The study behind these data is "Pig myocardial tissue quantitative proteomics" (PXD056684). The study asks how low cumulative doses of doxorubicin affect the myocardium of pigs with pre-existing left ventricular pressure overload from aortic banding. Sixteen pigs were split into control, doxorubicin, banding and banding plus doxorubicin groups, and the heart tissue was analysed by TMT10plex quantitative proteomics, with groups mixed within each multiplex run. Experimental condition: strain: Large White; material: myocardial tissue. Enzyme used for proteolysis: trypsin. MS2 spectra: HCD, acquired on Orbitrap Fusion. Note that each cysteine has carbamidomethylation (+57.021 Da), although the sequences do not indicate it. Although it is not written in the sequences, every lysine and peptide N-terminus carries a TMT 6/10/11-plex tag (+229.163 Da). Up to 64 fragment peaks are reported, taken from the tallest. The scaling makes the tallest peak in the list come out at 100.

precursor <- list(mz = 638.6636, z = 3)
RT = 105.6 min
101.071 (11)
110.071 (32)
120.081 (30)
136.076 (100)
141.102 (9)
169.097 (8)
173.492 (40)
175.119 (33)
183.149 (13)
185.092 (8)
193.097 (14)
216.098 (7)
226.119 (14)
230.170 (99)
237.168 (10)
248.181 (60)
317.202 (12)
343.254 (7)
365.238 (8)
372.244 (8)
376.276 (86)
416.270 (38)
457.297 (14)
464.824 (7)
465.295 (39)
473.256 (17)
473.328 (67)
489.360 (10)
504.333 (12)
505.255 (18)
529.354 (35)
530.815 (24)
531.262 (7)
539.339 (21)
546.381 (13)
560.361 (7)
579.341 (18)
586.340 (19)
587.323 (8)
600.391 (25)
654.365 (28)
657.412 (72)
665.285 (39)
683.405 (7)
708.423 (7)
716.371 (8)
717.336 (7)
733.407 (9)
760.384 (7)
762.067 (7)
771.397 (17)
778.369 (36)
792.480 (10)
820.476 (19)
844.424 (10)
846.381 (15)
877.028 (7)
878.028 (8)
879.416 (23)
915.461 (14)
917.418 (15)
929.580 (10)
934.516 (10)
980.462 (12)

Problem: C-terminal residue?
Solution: That is arginine (R).

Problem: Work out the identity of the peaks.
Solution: 175.119 is y1 +R, 505.255 is y4 +CAV, 665.285 is y5 +C, 778.369 is y6 +L, 879.416 is y7 +T, 980.462 is y8 +T, 317.202 is b1 +S, 416.270 is b2 +V, 529.354 is b3 +I, 600.391 is b4 +A, 657.412 is b5 +G, 820.476 is b6 +Y, 934.516 is b7 +N, 792.480 is a6, 136.076 is Y immonium, 230.170 is cleaved tag

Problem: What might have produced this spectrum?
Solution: SVIAGYNTTLCCAVR
Match probability: 99%

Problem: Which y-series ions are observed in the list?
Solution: y1, y4, y5, y6, y7 and y8.

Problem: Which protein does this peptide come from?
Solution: Myosin-binding protein C, cardiac-type (A0A8D1JYK6), residues 1376 to 1390; it is shared, with other genes numbering 26.